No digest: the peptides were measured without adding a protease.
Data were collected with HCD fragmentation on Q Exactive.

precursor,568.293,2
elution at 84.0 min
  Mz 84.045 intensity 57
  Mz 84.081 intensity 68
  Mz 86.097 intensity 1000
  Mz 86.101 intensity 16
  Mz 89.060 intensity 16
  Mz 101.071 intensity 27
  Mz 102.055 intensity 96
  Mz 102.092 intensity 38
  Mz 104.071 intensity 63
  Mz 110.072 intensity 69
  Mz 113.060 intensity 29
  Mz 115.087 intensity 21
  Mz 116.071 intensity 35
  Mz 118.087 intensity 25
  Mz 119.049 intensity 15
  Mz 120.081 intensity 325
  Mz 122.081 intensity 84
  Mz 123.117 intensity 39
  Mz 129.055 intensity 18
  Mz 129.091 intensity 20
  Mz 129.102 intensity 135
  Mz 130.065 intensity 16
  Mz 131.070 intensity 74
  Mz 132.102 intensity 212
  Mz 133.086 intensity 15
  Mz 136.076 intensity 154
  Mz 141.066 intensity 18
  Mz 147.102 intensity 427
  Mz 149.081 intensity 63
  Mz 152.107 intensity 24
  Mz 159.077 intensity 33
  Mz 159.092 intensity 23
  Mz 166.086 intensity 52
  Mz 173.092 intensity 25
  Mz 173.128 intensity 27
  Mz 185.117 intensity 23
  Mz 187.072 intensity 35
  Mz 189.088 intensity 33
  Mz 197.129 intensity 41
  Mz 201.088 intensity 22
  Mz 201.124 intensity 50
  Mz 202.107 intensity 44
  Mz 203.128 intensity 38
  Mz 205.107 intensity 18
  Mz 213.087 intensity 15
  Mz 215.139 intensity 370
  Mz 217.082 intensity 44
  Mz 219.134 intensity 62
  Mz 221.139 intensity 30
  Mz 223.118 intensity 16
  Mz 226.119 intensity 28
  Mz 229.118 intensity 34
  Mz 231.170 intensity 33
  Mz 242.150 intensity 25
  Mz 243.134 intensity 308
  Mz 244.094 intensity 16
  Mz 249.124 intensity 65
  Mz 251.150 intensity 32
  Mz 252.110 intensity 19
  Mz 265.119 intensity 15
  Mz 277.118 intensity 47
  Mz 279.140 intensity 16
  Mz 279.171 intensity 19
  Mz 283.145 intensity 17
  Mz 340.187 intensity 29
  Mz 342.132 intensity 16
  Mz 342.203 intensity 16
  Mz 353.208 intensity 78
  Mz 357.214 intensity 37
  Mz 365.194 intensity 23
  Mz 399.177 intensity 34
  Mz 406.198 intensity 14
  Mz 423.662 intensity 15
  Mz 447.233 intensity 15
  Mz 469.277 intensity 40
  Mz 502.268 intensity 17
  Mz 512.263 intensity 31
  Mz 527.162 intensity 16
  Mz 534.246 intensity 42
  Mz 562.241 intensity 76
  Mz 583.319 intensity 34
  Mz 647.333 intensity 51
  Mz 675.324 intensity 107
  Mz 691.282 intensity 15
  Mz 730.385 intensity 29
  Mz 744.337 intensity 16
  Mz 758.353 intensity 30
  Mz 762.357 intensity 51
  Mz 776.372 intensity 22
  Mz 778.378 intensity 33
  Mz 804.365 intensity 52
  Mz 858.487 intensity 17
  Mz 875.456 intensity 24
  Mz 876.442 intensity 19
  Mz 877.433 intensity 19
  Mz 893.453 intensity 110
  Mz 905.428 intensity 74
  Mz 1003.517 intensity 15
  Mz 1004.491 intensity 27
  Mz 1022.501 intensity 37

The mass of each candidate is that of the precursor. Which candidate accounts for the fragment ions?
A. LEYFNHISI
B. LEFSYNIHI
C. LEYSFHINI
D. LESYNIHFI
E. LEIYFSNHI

A, peptide LEYFNHISI. Looking at matched b and y ions, we get 12 for A, 6 for B, 8 for C, 7 for D and 6 for E.

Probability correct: 0.99
Peaks accounted for:
mz,ion
86.097,immonium L/I
215.139,a2
120.081,immonium F
243.134,b2
132.102,y1
136.076,immonium Y
893.453,y7
102.055,immonium E
562.241,YFNH internal
110.072,immonium H
219.134,y2
84.045,immonium E-H2O
804.365,b6
201.124,y2-H2O
469.277,y4
1022.501,y8
583.319,y5
399.177,FNH internal
251.150,HI internal
512.263,FNHI internal
730.385,y6
1004.491,b8
365.194,NHI internal
776.372,a6
252.110,NH internal
447.233,y7++
406.198,b3